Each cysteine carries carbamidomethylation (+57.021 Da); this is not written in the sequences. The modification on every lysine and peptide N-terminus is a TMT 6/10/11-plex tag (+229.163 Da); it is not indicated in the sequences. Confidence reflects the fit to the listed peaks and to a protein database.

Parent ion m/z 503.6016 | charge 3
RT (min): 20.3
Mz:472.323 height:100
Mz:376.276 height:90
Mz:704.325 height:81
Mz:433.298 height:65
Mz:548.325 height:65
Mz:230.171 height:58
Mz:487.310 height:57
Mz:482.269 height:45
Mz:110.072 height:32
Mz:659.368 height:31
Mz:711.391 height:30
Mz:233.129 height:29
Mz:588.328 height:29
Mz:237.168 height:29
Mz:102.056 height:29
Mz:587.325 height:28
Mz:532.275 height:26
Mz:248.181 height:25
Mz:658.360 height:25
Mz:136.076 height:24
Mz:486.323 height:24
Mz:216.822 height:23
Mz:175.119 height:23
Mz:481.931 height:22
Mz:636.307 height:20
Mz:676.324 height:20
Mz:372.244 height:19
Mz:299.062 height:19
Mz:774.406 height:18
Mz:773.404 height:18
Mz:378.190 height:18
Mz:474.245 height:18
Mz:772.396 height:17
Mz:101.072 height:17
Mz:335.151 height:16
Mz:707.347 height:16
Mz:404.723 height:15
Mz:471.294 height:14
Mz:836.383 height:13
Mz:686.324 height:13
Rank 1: M[Oxidation]MQAEEAPK
Confidence: low, 45%
Alternatives: MM[Oxidation]QAEEAPK [low, 45%]
Positional isomers that this scan does not fully resolve.
From protein: Calcium-transporting ATPase type 2C member 1 (Atp2c1, Q64566) | Precursor neutral mass: 1507.783 Da
Peak identities for the first candidate:
- y1+, 376.276
- intact tag, 230.171
- prec-CH4SO+++, 482.269
- y2++, 237.168
- imm(E), 102.056
- b3+, 636.307
- imm(Q), 101.072
- b4+, 707.347
- b5+, 836.383

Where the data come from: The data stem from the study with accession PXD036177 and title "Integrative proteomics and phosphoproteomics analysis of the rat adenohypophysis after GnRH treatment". Sample origin: Rattus norvegicus. Experimental condition: material: adenohypophysis; multiplexed conditions: negative control and GnRH (gonadorelin) treated. Enzyme: trypsin. Measured on Q Exactive HF (HCD).